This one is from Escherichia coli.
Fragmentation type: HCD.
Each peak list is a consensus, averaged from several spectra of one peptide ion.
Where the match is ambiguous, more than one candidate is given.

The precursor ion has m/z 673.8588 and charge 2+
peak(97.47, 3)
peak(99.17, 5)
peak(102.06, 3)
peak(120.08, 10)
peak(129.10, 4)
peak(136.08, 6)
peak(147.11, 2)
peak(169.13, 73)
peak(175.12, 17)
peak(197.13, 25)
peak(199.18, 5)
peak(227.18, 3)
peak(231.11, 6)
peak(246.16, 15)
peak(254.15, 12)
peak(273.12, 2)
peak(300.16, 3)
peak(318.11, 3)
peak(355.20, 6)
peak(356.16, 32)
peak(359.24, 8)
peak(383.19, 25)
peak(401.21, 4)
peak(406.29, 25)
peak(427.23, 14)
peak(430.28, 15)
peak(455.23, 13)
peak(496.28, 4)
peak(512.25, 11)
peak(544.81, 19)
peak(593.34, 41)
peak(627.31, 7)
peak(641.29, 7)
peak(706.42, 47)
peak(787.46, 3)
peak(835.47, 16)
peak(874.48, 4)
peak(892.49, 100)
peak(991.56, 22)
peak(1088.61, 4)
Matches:
* Q(-17.03)FPVGEIYALAR, confident, 99%
PTMs: cyclisation to pyroglutamate on Q1
Elemental formula: C64H95N15O17
Explained intensity: 89%
Bonds covered: 10 of 11
Protein: USG-1 protein (usg, P08390)
Location: 28-39
Matched peaks:
175.12,y1
246.16,y2
359.24,y3
430.28,y4
593.34,y5
706.42,y6
835.47,y7
892.49,y8
991.56,y9
496.28,y9++
1088.61,y10
544.81,y10++
356.16,b3
455.23,b4
512.25,b5
641.29,b6
874.48,y8-H2O
231.11,a2
427.23,a4
169.13,int PV-CO
197.13,int PV
254.15,int PVG
300.16,int GEI
383.19,int PVGE
401.21,int FPVG
102.06,immonium E
120.08,immonium F
136.08,immonium Y